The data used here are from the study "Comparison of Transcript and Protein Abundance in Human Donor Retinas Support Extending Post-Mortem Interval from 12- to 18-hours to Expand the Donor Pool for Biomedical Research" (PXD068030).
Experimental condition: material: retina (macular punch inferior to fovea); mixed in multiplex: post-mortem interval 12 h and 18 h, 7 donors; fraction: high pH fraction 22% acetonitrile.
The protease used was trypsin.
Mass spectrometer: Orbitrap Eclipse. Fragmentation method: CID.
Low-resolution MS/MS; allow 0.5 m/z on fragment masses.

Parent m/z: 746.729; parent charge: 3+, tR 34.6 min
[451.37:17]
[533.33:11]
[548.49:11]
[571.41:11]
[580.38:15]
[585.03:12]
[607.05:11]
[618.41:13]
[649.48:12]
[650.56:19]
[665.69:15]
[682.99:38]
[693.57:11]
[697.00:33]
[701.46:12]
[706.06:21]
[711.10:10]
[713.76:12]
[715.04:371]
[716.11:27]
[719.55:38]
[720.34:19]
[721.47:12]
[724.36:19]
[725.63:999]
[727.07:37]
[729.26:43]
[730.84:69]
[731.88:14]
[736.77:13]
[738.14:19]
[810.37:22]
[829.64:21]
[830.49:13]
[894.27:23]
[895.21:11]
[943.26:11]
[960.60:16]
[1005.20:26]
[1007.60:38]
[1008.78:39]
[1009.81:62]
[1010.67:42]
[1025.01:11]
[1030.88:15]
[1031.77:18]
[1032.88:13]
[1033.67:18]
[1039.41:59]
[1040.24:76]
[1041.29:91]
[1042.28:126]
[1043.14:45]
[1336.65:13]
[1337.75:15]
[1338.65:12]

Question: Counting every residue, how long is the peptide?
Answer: Residue count: 11.

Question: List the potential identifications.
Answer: [TMTpro]-M[Oxidation]ENDESAK[TMTpro]EEK[TMTpro] 0.98

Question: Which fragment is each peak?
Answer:
715.04 → y7^2
810.37 → b4
706.06 → y7-H2O^2
829.64 → y9^2

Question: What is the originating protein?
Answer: Myelin expression factor 2 (MYEF2, Q9P2K5), residues 54 to 64.

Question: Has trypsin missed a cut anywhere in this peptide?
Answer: Missed after K8; count 1.

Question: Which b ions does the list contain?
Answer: b4.